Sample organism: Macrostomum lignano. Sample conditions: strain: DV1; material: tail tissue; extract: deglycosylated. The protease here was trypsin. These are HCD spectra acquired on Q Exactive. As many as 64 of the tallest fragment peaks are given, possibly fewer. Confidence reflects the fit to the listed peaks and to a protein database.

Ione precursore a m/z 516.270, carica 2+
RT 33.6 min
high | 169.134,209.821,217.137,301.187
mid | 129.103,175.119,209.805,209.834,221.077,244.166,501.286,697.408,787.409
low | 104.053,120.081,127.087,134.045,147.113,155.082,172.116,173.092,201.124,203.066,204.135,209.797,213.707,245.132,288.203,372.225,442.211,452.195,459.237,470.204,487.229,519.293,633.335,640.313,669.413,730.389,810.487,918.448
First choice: IMGPNFAPGK
Confidence: firm
Runners-up: none close
PTMs: none | Molecular formula: C47H74N12O12S | Bonds covered: 9 of 9 | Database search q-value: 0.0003 | Observed mass: 1030.525 Da | Stretches of unproven order: none
Marked peaks:
| m/z | ion |
|---|---|
| 104.053 | imm(M) |
| 120.081 | imm(F) |
| 129.103 | y1-H2O |
| 147.113 | y1 |
| 204.135 | y2 |
| 217.137 | a2 |
| 245.132 | b2 |
| 301.187 | y3 |
| 372.225 | y4 |
| 519.293 | y5 |
| 633.335 | y6 |
| 730.389 | y7 |
| 787.409 | y8 |
| 918.448 | y9 |